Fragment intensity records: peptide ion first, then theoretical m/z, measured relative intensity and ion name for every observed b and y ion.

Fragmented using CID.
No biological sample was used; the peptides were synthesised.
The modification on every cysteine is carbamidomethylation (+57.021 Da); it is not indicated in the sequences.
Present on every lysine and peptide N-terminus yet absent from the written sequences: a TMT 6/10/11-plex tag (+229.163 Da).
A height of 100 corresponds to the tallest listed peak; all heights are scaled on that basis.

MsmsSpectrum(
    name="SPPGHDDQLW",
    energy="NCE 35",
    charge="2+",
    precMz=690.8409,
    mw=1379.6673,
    m_z=[317.202,318.181,353.198,468.225,532.743,561.267,568.329,588.796,676.294,705.388,813.353,820.415,935.442,1063.501,1064.480],
    ab=[5,2,1,11,96,1,3,100,1,4,1,3,6,3,8],
    annotation=["b1","y2","b5++","b7++","y9++","y4","b4","b9++","y5","b5","y6","b6","b7","b8","y9"]
)

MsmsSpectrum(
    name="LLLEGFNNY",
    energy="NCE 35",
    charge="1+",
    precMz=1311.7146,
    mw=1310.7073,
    m_z=[456.338,569.422,698.465,743.299,755.486,856.384,902.555,969.468,1016.598,1130.641],
    ab=[34,51,100,2,50,5,69,6,76,78],
    annotation=["b2","b3","b4","y6","b5","y7","b6","y8","b7","b8"]
)

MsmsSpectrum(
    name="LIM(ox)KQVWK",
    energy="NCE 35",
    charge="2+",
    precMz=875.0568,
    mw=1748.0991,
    m_z=[343.254,376.276,456.338,544.849,562.355,573.874,594.383,603.374,647.391,661.423,687.423,703.933,789.482,960.632,1088.690,1146.740,1187.759,1293.775,1373.838,1406.859],
    ab=[43,79,49,6,100,18,15,8,9,38,19,29,47,14,28,27,39,26,32,19],
    annotation=["b1","y1","b2","b5++","y2","y5++","b6++","b3","y6++","y3","b7++","y7++","y4","b4","b5","y5","b6","y6","b7","y7"]
)

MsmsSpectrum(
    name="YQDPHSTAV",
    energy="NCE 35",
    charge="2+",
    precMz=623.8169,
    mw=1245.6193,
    m_z=[377.203,435.719,479.235,521.292,529.759,565.277,611.315,636.319,870.431],
    ab=[1,5,6,12,8,23,57,100,3],
    annotation=["y4","b5++","b6++","b2","b7++","b8++","y6","b3","b5"]
)